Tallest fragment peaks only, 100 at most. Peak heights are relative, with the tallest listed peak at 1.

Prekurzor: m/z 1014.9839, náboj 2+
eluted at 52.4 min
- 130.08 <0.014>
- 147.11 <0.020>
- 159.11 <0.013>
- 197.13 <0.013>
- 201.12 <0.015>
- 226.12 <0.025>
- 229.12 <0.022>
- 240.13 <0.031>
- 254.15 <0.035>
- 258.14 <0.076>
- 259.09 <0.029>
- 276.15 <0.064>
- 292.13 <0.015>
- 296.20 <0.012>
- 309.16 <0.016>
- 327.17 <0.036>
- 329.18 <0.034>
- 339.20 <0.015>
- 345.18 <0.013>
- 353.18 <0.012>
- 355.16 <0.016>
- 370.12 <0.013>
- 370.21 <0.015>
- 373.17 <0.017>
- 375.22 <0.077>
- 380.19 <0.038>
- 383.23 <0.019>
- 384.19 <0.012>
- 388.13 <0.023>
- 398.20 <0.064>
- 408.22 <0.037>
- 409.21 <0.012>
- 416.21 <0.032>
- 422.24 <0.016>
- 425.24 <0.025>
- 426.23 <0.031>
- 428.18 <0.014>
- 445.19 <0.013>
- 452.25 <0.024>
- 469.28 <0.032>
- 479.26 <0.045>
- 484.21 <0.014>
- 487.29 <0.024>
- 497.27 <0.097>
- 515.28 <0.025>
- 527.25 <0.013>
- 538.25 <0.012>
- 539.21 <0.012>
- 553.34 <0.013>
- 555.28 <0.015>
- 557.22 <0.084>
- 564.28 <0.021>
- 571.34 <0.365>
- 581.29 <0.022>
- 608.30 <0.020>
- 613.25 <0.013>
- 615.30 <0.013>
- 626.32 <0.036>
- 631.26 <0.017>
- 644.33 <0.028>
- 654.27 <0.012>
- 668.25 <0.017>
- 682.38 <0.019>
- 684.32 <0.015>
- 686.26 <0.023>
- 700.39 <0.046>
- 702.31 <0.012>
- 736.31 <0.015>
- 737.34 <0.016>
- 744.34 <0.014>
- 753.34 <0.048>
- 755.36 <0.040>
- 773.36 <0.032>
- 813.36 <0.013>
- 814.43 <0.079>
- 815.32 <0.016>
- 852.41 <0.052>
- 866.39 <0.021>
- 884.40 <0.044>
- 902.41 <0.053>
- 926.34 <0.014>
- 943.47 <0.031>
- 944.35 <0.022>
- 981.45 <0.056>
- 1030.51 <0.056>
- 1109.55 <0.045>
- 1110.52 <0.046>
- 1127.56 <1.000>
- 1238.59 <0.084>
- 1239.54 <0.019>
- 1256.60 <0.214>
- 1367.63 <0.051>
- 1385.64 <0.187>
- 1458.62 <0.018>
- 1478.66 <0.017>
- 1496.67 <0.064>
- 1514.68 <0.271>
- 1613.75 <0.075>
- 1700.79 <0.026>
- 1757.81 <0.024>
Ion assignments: {"y1 +K": 147.11, "y2 +E": 276.15, "y3 +V": 375.22, "y5 +PV": 571.34, "y6 +E": 700.39, "y7 +N": 814.43, "y8 +E": 943.47, "y9 +S": 1030.51, "y10 +P": 1127.56, "y10^2+": 564.28, "y11 +E": 1256.60, "y12 +E": 1385.64, "y13 +E": 1514.68, "y14 +V": 1613.75, "y15 +S": 1700.79, "y16 +G": 1757.81, "b4": 329.18, "b5 +S": 416.21, "b6 +V": 515.28, "b7 +E": 644.33, "b8 +E": 773.36, "b9 +E": 902.41, "b14": 1458.62, "y1-17": 130.08, "y2-18": 258.14, "y5-18": 553.34, "y6-18": 682.38, "y10-18": 1109.55, "y10-18^2+": 555.28, "y11-18": 1238.59, "y12-18": 1367.63, "y12-18^2+": 684.32, "y13-18": 1496.67, "b3-18": 254.15, "b5-18": 398.20, "b6-18": 497.27, "b7-18": 626.32, "b8-18": 755.36, "b9-18": 884.40, "b10-18": 981.45, "a6": 487.29, "internal-PV": 197.13, "internal-SL": 201.12, "internal-VE": 229.12, "internal-EE": 259.09, "internal-PVV": 296.20, "internal-SLGS": 345.18, "internal-EEE-18": 370.12, "internal-GSVE": 373.17, "internal-EEE": 388.13, "internal-EPVV": 425.24, "internal-PSEN": 428.18, "internal-SVEE": 445.19, "internal-PSENE": 557.22}
First choice: ASLGSVEEEPSENEPVVEK (prob. 0.99)
Mass error: -0.1 ppm
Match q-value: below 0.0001
Protein match: Fructokinase-like 2 (KIW84_023860, A0A9D4YIK8)
Protein positions: 50-68
Protein's organism: Pisum sativum
Observed mass: 2027.953 Da
Order taken from the database: A1-L3, P15-V16

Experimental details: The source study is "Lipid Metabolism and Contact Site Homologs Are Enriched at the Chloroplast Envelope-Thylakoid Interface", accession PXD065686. Sample: Lathyrus oleraceus. The protease here was trypsin. Measurements were performed with Orbitrap Eclipse as the instrument.